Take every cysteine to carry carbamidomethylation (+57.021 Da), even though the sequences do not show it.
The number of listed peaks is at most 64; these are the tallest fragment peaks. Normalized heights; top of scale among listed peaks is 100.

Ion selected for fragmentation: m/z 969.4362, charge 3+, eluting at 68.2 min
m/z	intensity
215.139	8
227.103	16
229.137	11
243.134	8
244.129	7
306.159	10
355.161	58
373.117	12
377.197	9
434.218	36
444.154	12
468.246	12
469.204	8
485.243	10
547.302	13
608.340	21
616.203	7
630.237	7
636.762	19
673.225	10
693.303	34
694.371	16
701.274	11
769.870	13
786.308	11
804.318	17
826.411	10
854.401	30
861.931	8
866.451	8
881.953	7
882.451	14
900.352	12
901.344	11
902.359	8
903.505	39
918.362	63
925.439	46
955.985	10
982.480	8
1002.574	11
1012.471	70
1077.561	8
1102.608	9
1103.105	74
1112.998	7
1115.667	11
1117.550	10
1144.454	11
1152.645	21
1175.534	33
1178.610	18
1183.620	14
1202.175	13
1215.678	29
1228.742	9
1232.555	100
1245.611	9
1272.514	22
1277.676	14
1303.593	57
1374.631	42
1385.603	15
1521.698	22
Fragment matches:
306.159 y2 +MR
377.197 y3 +A
434.218 y4 +G
547.302 y5 +L
694.371 y6 +F
854.401 y7 +C
925.439 y8 +A
1012.471 y9 +S
1175.534 y10 +Y
1232.555 y11 +G
1303.593 y12 +A
1374.631 y13 +A
1521.698 y14 +F
804.318 b9
918.362 b10 +N
1144.454 b12 +PE
1272.514 b13 +Q
1385.603 b14 +L
373.117 b4-H2O
444.154 b5-H2O
616.203 b7-H2O
673.225 b8-H2O
786.308 b9-H2O
900.352 b10-H2O
901.344 b10-NH3
227.103 internal PE
355.161 internal PEQ
468.246 internal PEQL
469.204 internal NPEQ
Hits:
- EM[Oxidation]GGAGN[Deamidated]GLNPEQLFAAGYSACFLGAMR - 95%
Modifications: oxidation on M2 and deamidation on N7
Formula: C124H188N34O41S3
Bonds covered: 17 of 27
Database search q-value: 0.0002
Taxon: Cupriavidus necator
Measured neutral mass: 2905.287 Da

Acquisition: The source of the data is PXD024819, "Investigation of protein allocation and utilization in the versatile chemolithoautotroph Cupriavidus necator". organism=Cupriavidus necator H16. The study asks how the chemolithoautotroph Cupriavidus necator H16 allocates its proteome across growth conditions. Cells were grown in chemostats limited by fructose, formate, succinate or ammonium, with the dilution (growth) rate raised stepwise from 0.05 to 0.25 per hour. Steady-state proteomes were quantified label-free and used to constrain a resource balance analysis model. Digestion enzyme: trypsin. Fragmentation was carried out by HCD, with Q Exactive HF as the instrument.